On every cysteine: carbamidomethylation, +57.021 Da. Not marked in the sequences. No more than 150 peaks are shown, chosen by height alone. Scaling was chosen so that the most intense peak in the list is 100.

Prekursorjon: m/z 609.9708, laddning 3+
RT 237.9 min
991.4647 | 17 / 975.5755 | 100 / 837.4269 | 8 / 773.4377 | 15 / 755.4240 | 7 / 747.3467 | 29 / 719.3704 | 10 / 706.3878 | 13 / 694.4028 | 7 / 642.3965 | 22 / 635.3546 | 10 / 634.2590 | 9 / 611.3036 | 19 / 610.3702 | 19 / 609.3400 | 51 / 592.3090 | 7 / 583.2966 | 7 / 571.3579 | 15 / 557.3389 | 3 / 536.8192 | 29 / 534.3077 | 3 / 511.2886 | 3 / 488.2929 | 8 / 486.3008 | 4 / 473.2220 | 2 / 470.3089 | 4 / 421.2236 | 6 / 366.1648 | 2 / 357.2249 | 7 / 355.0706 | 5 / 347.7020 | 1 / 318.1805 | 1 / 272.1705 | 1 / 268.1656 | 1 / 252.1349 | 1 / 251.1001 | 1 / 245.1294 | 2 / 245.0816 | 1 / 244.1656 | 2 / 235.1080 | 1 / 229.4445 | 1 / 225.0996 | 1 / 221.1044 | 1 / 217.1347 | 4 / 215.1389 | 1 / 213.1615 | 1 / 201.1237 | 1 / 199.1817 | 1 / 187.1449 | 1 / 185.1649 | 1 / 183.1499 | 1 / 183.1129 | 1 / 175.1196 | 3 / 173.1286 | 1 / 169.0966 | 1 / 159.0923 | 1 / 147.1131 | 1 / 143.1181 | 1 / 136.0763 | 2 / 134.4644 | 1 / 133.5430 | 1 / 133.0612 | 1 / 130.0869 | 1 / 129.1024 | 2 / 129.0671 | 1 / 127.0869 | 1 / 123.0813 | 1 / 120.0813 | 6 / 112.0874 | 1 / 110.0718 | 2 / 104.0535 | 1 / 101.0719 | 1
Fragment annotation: 175.1196 -> y1, 421.2236 -> y3, 534.3077 -> y4, 635.3546 -> y5, 318.1805 -> y5^2+, 706.3878 -> y6, 837.4269 -> y7, 634.2590 -> b5, 747.3467 -> b6, 991.4647 -> b8, 357.2249 -> y3-64, 470.3089 -> y4-64, 571.3579 -> y5-64, 642.3965 -> y6-64, 773.4377 -> y7-64, 104.0535 -> imm. M, 110.0718 -> imm. H, 112.0874 -> imm. R-17, 120.0813 -> imm. F
First choice: FFSHDLPFMATLVM[Oxidation]R, 99%
Mods: oxidation on M14; Formula: C85H126N20O21S2; Precursor mass error: +3.2 ppm; Intensity explained: 35%; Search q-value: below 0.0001; Measured neutral mass: 1826.891 Da

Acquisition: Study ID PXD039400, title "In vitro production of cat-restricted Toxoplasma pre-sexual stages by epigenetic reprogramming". The study covers Homo sapiens and Toxoplasma gondii RH. Digestion protease: trypsin. What were the spectra measured on? Q Exactive HF.